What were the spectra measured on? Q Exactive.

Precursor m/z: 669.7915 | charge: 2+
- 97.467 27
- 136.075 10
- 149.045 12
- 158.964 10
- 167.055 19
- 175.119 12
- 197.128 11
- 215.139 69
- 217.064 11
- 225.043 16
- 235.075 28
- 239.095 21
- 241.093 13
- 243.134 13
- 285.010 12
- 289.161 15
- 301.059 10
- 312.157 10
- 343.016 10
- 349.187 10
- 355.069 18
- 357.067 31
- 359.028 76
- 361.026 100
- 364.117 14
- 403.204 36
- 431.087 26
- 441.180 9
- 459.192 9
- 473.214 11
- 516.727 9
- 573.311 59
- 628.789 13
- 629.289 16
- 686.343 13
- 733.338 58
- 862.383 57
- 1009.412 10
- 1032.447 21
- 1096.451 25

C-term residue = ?
Arginine, written R.

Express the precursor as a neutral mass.
1337.568 Da, which is the difference m/z − 1.00728 multiplied by 2.

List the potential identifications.
ELSM(ox)EC(cam)GLNNR (confident)

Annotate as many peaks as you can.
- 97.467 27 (none)
- 136.075 10 (none)
- 149.045 12 (none)
- 158.964 10 (none)
- 167.055 19 (none)
- 175.119 12 (y1)
- 197.128 11 (none)
- 215.139 69 (a2)
- 217.064 11 (int. SM(ox)-18)
- 225.043 16 (none)
- 235.075 28 (int. SM(ox))
- 239.095 21 (none)
- 241.093 13 (none)
- 243.134 13 (b2)
- 285.010 12 (none)
- 289.161 15 (y2)
- 301.059 10 (none)
- 312.157 10 (b3-18)
- 343.016 10 (none)
- 349.187 10 (none)
- 355.069 18 (none)
- 357.067 31 (none)
- 359.028 76 (none)
- 361.026 100 (none)
- 364.117 14 (int. SM(ox)E)
- 403.204 36 (y3)
- 431.087 26 (none)
- 441.180 9 (none)
- 459.192 9 (b4-18)
- 473.214 11 (none)
- 516.727 9 (none)
- 573.311 59 (y5)
- 628.789 13 (none)
- 629.289 16 (none)
- 686.343 13 (none)
- 733.338 58 (y6)
- 862.383 57 (y7)
- 1009.412 10 (y8)
- 1032.447 21 (y9-64)
- 1096.451 25 (y9)